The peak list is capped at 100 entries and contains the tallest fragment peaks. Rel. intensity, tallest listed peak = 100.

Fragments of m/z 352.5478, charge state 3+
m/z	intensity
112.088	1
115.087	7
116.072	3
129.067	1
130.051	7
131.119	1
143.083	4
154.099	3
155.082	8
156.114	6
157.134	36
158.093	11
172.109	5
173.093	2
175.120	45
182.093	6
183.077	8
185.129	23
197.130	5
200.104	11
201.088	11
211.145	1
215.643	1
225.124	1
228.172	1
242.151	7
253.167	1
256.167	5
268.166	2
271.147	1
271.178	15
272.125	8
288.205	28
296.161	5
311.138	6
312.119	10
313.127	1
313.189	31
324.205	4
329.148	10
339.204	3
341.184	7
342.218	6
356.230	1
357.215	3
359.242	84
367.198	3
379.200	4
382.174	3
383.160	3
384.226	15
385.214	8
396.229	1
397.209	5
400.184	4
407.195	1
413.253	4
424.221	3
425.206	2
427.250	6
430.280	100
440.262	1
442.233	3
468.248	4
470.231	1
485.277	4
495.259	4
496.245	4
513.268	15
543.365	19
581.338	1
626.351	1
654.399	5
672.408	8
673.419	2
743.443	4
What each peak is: 175.120 (y1) | 288.205 (y2) | 359.242 (y3) | 430.280 (y4) | 215.643 (y4^2) | 543.365 (y5) | 672.408 (y6) | 743.443 (y7) | 185.129 (b2) | 313.189 (b3) | 384.226 (b4) | 513.268 (b5) | 626.351 (b6) | 158.093 (y1-17) | 271.178 (y2-17) | 342.218 (y3-17) | 413.253 (y4-17) | 654.399 (y6-18) | 427.250 (y8-18^2) | 296.161 (b3-17) | 367.198 (b4-17) | 495.259 (b5-18) | 496.245 (b5-17) | 157.134 (a2) | 356.230 (a4) | 485.277 (a5) | 115.087 (internal AA-28) | 143.083 (internal AA) | 172.109 (internal QA-28) | 173.093 (internal AE-28) | 183.077 (internal AE-18) | 200.104 (internal QA) | 201.088 (internal AE) | 242.151 (internal LQ) | 256.167 (internal IAA) | 311.138 (internal QAE-18) | 329.148 (internal QAE) | 442.233 (internal LQAE) | 112.088 (R-17 immonium)
Putative IDs:
1. ALQAEIAALR | 99%
PTMs: none
Calculated mass: 1054.6135 Da
Mass error: +7.6 ppm
Intensity explained: 81%
Bond coverage: 8 of 9
Source protein: Centromere protein P (CENPP, Q6IPU0)
Organism: Homo sapiens
Observed mass: 1054.622 Da

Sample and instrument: Sample from Homo sapiens. Proteins were subjected to digestion with trypsin. Method used for fragmentation: HCD.